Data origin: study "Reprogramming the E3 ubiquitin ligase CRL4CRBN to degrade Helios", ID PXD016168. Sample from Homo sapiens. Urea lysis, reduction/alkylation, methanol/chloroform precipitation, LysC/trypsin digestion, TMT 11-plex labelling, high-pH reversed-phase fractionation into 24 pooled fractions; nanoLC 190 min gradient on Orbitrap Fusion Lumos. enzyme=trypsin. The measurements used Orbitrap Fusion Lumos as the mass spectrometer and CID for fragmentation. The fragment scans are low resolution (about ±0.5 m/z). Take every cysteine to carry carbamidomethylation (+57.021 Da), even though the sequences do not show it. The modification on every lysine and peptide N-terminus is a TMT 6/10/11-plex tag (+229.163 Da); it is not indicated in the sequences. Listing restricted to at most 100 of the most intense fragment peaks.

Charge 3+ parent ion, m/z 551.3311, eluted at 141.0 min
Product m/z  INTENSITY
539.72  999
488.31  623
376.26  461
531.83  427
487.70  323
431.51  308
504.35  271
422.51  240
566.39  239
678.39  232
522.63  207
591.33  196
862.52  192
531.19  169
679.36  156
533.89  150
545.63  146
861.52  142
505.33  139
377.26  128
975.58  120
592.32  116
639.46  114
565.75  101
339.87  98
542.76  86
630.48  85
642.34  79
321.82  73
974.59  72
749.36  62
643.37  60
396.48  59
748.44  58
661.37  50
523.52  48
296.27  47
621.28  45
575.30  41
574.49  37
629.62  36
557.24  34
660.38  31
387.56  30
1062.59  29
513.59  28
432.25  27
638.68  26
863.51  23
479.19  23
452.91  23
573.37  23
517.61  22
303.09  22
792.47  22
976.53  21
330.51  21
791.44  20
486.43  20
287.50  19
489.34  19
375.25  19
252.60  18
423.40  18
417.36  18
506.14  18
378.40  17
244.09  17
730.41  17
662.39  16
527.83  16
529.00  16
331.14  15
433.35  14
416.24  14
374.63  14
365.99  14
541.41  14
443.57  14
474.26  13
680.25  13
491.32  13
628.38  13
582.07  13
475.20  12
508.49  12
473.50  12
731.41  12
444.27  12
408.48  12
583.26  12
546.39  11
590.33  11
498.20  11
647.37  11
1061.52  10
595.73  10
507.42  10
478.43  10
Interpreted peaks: 376.26: y1 +K; 504.35: y2 +Q; 591.33: y3 +S; 678.39: y4 +S; 339.87: y4(2+); 396.48: y5(2+) +L; 452.91: y6(2+) +L; 1062.59: y8 +GT; 748.44: b5; 861.52: b6 +L; 431.51: b6(2+); 974.59: b7 +L; 487.70: b7(2+); 531.19: b8(2+) +S; 660.38: y4-18; 661.37: y4-17; 422.51: b6-18(2+); 565.75: b9-18(2+); 545.63: precursor-18(3+); 377.26: y1+i; 662.39: y4-17+i
Top hit: VNFGTLLSSQK
Probability: 99%
Close rivals: -
Modifications: only the fixed ones | Chemical formula: C69[13C]8H128N16[15N]2O21 | Intensity explained: 38% | Taxon: Homo sapiens | Measured neutral mass: 1650.971 Da